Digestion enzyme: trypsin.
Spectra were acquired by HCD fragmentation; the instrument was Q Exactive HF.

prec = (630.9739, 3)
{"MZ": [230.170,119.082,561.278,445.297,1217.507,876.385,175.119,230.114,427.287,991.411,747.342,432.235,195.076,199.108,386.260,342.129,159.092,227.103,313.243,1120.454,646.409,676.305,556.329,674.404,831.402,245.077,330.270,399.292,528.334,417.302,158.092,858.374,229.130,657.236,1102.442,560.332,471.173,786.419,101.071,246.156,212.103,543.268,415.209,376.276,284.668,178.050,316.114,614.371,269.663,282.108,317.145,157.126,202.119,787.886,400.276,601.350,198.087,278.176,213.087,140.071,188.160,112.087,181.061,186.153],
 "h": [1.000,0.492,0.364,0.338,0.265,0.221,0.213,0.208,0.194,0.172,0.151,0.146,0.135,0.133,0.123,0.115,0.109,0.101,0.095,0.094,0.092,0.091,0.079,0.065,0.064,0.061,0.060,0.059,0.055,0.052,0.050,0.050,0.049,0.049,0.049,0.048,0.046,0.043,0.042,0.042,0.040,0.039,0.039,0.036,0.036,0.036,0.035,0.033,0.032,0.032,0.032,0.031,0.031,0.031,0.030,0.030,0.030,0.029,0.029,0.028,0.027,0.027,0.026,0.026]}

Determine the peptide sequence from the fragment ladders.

The neutral mass is 1889.900 Da for the 3+ precursor at m/z 630.9739.

From the C-terminus, the y series, with water plus one proton (19.018) as its origin:
y1 175.119: +156.101 = R
y2 246.156: +71.037 = A
y3 432.235: +186.079 = W
y4 561.278: +129.043 = E
y5 676.305: +115.027 = D
y6 747.342: +71.037 = A
y7 876.385: +129.043 = E
y8 991.411: +115.026 = D
y9 1120.454: +129.043 = E
y10 1217.507: +97.053 = P
Going from the last y ion to the whole peptide (MH+): 673.40 = a gap, not read here

b series | from N-terminus | start H+ (1.007):
b2 230.114: +229.107 = tentatively Q + T, order unknown
b3 317.145: +87.031 = S
b4 674.404: +357.259 = K(+229.16)

Partial sequence: [gap 229.107]SK[TMT6plex]PEDEADEWAR.

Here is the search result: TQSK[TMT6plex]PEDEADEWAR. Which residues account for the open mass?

229.107: TQ, 229.106 by calculation
The peptide's calculated mass is 1889.896 Da.

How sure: secure
Peak assignments: {"immonium Q": 101.07, "immonium R-NH3": 112.09, "y1-NH3": 158.09, "immonium W": 159.09, "y1": 175.12, "PE-CO internal": 199.11, "a2": 202.12, "b2-H2O": 212.10, "b2-NH3": 213.09, "PE internal": 227.10, "y2-NH3": 229.13, "b2": 230.11, "tag ion": 230.17, "ED internal": 245.08, "y2": 246.16, "DEA internal": 316.11, "b3": 317.15, "PED internal": 342.13, "y3-NH3": 415.21, "SK[TMT6plex]-CO internal": 417.30, "SK[TMT6plex]-H2O internal": 427.29, "y3": 432.24, "SK[TMT6plex] internal": 445.30, "PEDE internal": 471.17, "y4-H2O": 543.27, "y4": 561.28, "a4": 646.41, "PEDEAD internal": 657.24, "b4": 674.40, "y5": 676.31, "y6": 747.34, "y11++": 787.89, "y12++": 831.40, "y7-H2O": 858.37, "y7": 876.39, "y8": 991.41, "y9-H2O": 1102.44, "y9": 1120.45, "y10": 1217.51}